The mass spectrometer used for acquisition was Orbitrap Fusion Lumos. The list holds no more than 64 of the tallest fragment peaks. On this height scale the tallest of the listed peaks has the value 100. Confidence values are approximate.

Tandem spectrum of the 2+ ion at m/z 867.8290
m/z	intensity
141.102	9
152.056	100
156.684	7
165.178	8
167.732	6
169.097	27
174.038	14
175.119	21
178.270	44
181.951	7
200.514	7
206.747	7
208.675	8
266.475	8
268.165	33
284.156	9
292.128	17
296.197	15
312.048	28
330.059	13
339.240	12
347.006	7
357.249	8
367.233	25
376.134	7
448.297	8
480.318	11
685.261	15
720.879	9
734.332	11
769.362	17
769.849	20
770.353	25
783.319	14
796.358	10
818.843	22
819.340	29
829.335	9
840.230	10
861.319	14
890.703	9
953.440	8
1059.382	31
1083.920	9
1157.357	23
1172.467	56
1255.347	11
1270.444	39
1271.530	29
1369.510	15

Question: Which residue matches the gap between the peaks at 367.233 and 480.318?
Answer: They sit 113.085 apart, and that matches leucine or isoleucine (L/I) (residue mass 113.084).

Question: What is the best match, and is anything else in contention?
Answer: APVVIS(+79.97)ES(+79.97)EEDEDR (0.99)

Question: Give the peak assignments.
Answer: 141.102 (a2), 169.097 (b2), 175.119 (y1), 268.165 (b3), 296.197 (internal PVV), 339.240 (a4), 367.233 (b4), 480.318 (b5), 685.261 (y11-H3PO4 2+), 783.319 (y13-H3PO4 2+), 818.843 (parent-H3PO4 2+), 819.340 (parent-H3PO4 2+ isotope), 861.319 (y7-H3PO4), 1157.357 (y9-H3PO4), 1255.347 (y9), 1270.444 (y10-H3PO4), 1369.510 (y11-H3PO4)

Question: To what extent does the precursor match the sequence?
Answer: Error in ppm: 0.0 (calculated m/z 867.8290).

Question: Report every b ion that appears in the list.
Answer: b2, b3, b4 and b5.

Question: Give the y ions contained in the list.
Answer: y1 and y9.

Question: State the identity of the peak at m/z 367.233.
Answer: At m/z 367.233 the ion is b4, which denotes the first 4 residues (APVV), charge 1+.